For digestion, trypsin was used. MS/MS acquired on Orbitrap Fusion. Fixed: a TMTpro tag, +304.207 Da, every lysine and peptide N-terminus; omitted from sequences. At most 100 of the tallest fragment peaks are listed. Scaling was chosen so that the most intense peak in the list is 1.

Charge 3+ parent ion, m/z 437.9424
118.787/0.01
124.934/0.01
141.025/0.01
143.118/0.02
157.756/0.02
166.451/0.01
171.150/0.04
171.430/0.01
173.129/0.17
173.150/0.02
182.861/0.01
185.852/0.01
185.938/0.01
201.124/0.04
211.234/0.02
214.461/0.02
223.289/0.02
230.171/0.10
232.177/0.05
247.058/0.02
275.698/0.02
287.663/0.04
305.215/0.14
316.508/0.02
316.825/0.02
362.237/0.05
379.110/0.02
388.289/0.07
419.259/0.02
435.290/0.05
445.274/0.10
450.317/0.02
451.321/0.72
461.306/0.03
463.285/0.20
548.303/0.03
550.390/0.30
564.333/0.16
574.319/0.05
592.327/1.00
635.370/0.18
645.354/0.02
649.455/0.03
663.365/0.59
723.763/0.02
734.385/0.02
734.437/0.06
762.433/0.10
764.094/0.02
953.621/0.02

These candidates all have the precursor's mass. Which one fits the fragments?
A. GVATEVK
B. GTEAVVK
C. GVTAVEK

Answer: B (GTEAVVK). b and y ions that find a matching peak: 6 for A, 9 for B and 3 for C.

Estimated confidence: near certain
Peak labels: 275.698 -> y2^2, 305.215 -> tag ion, 362.237 -> b1, 435.290 -> a2, 445.274 -> b2-18, 451.321 -> y1, 463.285 -> b2, 550.390 -> y2, 564.333 -> a3, 574.319 -> b3-18, 592.327 -> b3, 635.370 -> a4, 645.354 -> b4-18, 649.455 -> y3, 663.365 -> b4, 734.437 -> a5, 762.433 -> b5